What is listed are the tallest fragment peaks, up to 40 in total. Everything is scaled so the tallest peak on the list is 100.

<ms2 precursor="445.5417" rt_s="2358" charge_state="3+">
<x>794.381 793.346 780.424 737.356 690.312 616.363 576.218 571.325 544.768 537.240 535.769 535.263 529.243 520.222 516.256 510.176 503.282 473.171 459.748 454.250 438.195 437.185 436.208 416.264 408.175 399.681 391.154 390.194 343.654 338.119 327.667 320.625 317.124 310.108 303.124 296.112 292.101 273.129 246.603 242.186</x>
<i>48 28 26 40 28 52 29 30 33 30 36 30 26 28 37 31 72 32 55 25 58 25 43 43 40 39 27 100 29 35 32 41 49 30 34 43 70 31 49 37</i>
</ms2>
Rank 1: DMGDHYLLN(deam)GAK
Confidence in the match: 0.70
Marked peaks:
y4 390.194
internal-GDHY 473.171
y5 503.282
y9²⁺ 516.256
y10-H2O²⁺ 535.769
y10²⁺ 544.768
y6 616.363

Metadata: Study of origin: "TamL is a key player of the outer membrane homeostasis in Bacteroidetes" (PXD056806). The sample derives from Flavobacterium johnsoniae. Experimental condition: medium: CYE medium. Protein digestion was performed with trypsin. Mass spectrometer used: timsTOF Pro.